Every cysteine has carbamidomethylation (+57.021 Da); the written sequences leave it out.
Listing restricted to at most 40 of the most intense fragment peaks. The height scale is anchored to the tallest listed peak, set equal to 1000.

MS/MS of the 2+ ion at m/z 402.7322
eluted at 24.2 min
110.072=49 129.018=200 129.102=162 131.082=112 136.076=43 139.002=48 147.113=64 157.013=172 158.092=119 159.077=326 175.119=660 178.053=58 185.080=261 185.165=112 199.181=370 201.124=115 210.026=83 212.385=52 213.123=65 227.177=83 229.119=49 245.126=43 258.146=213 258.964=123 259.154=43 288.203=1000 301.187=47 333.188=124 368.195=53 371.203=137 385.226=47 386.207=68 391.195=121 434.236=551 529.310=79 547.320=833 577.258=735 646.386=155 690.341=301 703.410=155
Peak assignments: 131.082 a2 | 158.092 y1-NH3 | 159.077 b2 | 175.119 y1 | 245.126 y2-NH3 | 258.146 b3 | 333.188 y3 | 434.236 y4 | 529.310 y5-H2O | 547.320 y5 | 646.386 y6 | 703.410 y7
Candidate: TGVLTASR
Est. probability: 99%
Other contenders: none
Modifications: none
Precursor error: -0.3 ppm
Matched intensity: 42%
Backbone bonds with an ion: 6 of 7
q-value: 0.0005
Residues whose order the peaks leave open: A6-S7

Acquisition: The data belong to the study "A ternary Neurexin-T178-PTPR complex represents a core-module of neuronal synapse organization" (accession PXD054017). Species listed for the study: Mus musculus and Rattus norvegicus. The sample: genotype: T178B knockdown (shRNA); treatment: affinity purification with anti-PTPRS; method: Q Exactive HF-X, HCD top25. enzyme=trypsin.